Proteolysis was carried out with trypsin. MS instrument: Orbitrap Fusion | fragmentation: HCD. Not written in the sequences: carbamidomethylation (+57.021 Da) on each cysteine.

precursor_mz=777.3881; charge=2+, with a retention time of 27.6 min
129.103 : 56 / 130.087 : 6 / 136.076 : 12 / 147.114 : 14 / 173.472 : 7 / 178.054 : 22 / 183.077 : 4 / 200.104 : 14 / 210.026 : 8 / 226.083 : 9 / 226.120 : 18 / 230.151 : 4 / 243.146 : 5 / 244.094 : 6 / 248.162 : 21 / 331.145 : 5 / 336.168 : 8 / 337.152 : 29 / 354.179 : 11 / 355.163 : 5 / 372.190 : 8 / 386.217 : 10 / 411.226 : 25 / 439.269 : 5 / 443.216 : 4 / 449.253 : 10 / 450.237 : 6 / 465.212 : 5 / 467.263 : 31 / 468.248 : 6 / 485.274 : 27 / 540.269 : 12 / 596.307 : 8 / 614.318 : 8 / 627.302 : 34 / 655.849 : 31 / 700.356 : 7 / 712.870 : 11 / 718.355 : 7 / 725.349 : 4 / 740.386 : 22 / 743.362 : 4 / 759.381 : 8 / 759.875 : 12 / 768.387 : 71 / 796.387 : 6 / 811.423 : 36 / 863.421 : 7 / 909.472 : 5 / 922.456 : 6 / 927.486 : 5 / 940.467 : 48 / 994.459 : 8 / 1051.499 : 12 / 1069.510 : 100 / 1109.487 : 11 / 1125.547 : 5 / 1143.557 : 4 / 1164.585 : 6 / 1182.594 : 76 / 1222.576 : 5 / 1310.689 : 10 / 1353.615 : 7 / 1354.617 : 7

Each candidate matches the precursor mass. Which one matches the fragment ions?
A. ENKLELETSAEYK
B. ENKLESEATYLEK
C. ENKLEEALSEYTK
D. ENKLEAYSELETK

C (ENKLEEALSEYTK).

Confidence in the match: 0.99
Peak annotations: 147.114 is y1 | 248.162 is y2 | 411.226 is y3 | 540.269 is y4 | 627.302 is y5 | 740.386 is y6 | 811.423 is y7 | 940.467 is y8 | 1069.510 is y9 | 1182.594 is y10 | 1310.689 is y11 | 655.849 is y11^2 | 712.870 is y12^2 | 244.094 is b2 | 372.190 is b3 | 485.274 is b4 | 614.318 is b5 | 743.362 is b6 | 927.486 is b8 | 1143.557 is b10 | 129.103 is y1-H2O | 130.087 is y1-NH3 | 230.151 is y2-H2O | 922.456 is y8-H2O | 1051.499 is y9-H2O | 1164.585 is y10-H2O | 226.083 is b2-H2O | 354.179 is b3-H2O | 355.163 is b3-NH3 | 467.263 is b4-H2O | 468.248 is b4-NH3 | 596.307 is b5-H2O | 725.349 is b6-H2O | 796.387 is b7-H2O | 909.472 is b8-H2O | 1125.547 is b10-H2O | 768.387 is precursor-H2O^2 | 243.146 is internal-NK | 443.216 is internal-LEEA | 136.076 is Y immonium
Probable second peptide in the scan: AQMLDMYWQPNR/2 at m/z 776.86, with 200.104 is b2 | 331.145 is b3 | 386.217 is y3 | 700.356 is y5 | 863.421 is y6 | 994.459 is y7 | 1109.487 is y8 | 1222.576 is y9 | 1353.615 is y10